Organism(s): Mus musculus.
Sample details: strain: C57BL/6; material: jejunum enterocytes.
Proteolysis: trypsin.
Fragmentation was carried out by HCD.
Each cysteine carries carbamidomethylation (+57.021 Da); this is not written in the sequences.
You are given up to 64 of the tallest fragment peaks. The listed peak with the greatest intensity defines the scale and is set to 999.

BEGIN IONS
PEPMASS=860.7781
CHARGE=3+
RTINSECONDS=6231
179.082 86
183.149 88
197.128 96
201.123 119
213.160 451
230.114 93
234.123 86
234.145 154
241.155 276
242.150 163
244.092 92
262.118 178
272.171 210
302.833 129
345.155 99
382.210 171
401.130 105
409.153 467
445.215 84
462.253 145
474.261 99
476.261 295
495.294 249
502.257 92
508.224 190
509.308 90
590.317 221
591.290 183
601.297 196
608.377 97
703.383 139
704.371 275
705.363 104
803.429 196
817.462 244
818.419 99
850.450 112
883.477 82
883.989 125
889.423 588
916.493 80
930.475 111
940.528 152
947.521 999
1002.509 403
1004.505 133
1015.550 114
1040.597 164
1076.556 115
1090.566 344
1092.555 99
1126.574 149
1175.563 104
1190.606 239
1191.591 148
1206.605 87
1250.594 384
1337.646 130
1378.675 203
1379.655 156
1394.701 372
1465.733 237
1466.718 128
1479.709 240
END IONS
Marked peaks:
  234.123 a_2
  234.145 y_2
  242.150 GAI internal
  262.118 b_2
  345.155 b_3-64
  382.210 PVGGA internal
  409.153 b_3
  462.253 y_4
  474.261 y_8^2
  495.294 PVGGAI internal
  508.224 b_4
  590.317 y_5
  601.297 PFIQD internal
  889.423 b_9
  947.521 y_8
  1002.509 b_10
  1076.556 y_9
  1190.606 y_10
  1394.701 y_12
  1465.733 y_13
Hits:
- NFM(ox)VPVGGAIIAGFNEPFIQDISK [very strong, 99%]
Molecular formula: C119H182N28O34S
From protein: O-phosphoseryl-tRNA(Sec) selenium transferase (Sepsecs, Q6P6M7)
Position in protein: 285-308
Stretches of unproven order: N1-F2, P5-A9, G13-F14, P17-I19, D21-I22, S23-K24